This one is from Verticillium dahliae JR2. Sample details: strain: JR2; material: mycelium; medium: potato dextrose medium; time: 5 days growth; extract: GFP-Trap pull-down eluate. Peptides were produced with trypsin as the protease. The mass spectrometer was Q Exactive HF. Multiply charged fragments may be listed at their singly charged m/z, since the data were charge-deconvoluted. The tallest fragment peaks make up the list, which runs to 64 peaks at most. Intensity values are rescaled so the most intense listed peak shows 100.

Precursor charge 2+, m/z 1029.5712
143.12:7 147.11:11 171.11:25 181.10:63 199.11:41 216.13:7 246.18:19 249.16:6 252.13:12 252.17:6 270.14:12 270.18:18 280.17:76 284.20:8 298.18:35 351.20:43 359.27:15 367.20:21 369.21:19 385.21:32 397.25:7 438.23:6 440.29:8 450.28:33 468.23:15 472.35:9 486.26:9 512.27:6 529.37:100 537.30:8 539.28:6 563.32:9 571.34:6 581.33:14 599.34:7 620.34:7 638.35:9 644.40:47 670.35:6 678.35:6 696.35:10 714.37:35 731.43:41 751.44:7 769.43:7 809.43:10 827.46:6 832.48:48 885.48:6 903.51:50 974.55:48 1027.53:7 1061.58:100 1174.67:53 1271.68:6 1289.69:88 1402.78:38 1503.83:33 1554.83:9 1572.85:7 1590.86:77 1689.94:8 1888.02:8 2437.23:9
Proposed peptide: VAPTVSTLDLSAATSN[+0.9840]GLLVK (confidence 99%)
Mods: deamidation on N16 | Chemical formula: C90H156N22O32 | Precursor error: +1.1 ppm | Intensity explained: 81% | Source protein: Histidine biosynthesis trifunctional protein (BJF96_g810, A0A2J8CGL9) | Location: 89-109 | Neutral mass: 2057.128 Da
Ions assigned: y5 529.37, y11 1061.58, y13 1289.69, y16 1590.86, int(PTV-18) 280.17, int(PT-18) 181.10, y12 1174.67, y9 903.51, y10 974.55, y8 832.48, y6 644.40, b4-18 351.20, y7 731.43, int(PT) 199.11, y14 1402.78, int(PTV) 298.18, y15 1503.83, int(PTVS) 385.21, b2 171.11, y2 246.18, b4 369.21, y3 359.27, int(APT-18) 252.13, int(APT) 270.14, y1 147.11, b7-18 638.35, y4 472.35, int(PTVST) 486.26, int(GLL) 284.20, b6-18 537.30, y19 1888.02, y17 1689.94, a2 143.12, int(PTVSTL) 599.34, y16-18 1572.85, b8-18 751.44, y13-18 1271.68